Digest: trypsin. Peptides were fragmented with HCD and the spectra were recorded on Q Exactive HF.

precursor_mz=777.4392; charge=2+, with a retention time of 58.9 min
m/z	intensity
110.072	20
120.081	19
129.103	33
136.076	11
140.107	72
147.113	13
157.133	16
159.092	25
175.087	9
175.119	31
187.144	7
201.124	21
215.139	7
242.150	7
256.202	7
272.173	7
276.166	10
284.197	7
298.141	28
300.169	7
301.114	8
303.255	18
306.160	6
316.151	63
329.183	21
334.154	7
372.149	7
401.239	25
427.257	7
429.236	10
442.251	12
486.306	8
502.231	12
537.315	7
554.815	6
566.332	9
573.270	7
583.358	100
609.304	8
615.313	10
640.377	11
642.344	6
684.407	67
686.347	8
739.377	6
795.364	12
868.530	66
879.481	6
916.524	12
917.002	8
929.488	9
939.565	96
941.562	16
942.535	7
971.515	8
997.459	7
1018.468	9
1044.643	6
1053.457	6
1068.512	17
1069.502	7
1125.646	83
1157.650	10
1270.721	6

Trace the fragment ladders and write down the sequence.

With a charge of 2+, the precursor at m/z 777.4392 amounts to 1552.864 Da as a neutral molecule.

Series: y; read from: C-terminus; start: water plus a proton (19.018):
y1 175.119: +156.101 = R
y2 276.166: +101.047 = T
y4 486.306: +210.140 = tentatively L/I + P, order unknown
y5 583.358: +97.052 = P
y6 684.407: +101.049 = T
y ion 868.530: +184.123 = tentatively A + L/I, order unknown
y ion 939.565: +71.035 = A
y ion 1125.646: +186.081 = W
How far from the last y ion to MH+? 428.23 = residues left unassigned

The b ladder begins at 1.007 (a proton) and is read from the N-terminus:
b2 201.124: +200.117 = tentatively L/I + S, or T + V, order unknown
b3 316.151: +115.027 = D
b4 429.236: +113.085 = L/I
b5 615.313: +186.077 = W
b6 686.347: +71.034 = A
b ion 971.515: +285.168 = residues left unassigned

Sequence with mass gaps: (200.117 Da)DLWA(184.123 Da)TP(210.140 Da)TR. Each L may be isoleucine.

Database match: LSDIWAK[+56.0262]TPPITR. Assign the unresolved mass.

200.117 Da is LS, whose residues add up to 200.116.
184.123 Da is K[+56.0262], whose residues add up to 184.121.
210.140 Da is PI, whose residues add up to 210.137.
Peptide mass: 1552.861 Da (calculated).

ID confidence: 90%
Annotation: {"175.119": "y1", "276.166": "y2", "486.306": "y4", "583.358": "y5", "684.407": "y6", "868.530": "y7", "939.565": "y8", "1125.646": "y9", "201.124": "b2", "316.151": "b3", "429.236": "b4", "615.313": "b5", "686.347": "b6", "971.515": "b8", "566.332": "y5-NH3", "554.815": "y9-NH3(2+)", "298.141": "b3-H2O", "401.239": "a4", "187.144": "internal IT-CO", "215.139": "internal IT", "300.169": "internal IW", "502.231": "internal SDIW", "159.092": "immonium W"}